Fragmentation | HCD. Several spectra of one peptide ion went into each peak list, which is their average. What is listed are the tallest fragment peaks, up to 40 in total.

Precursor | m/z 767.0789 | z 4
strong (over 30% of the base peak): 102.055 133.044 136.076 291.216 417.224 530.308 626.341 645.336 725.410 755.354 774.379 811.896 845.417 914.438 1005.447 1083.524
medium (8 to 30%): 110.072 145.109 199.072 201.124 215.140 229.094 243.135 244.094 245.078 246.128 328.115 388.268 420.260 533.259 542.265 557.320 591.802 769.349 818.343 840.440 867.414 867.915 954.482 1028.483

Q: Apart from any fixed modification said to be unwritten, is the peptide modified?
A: Yes. On the peptide: an iTRAQ 4-plex tag on the N-terminus, carbamidomethylation on C8, phosphorylation on S12, phosphorylation on S20 and an iTRAQ 4-plex tag on K23.

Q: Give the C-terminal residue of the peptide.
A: K (lysine).

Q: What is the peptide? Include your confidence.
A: (itraq4)-SNALDEAC(cam)LELS(ph)EEVENDVS(ph)HEK(itraq4) - very high, 99%

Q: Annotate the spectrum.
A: [(291.216, "y1"), (420.260, "y2"), (557.320, "y3"), (417.224, "b3"), (530.308, "b4"), (645.336, "b5"), (774.379, "b6"), (845.417, "b7"), (1005.447, "b8"), (626.341, "y4-98"), (725.410, "y5-98"), (840.440, "y6-98"), (954.482, "y7-98"), (1083.524, "y8-98"), (542.265, "y8-98(2+)"), (591.802, "y9-98(2+)"), (215.140, "internal-LE-28"), (243.135, "internal-LE"), (244.094, "internal-EN"), (245.078, "internal-DE"), (102.055, "imm(E)"), (110.072, "imm(H)"), (133.044, "imm(C(cam))"), (145.109, "intact tag")]

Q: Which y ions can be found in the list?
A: y1, y2 and y3.

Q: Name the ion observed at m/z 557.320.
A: The signal at m/z 557.320 is annotated y3: the last 3 residues (HEK), charge 1+.

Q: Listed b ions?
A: b3, b4, b5, b6, b7 and b8.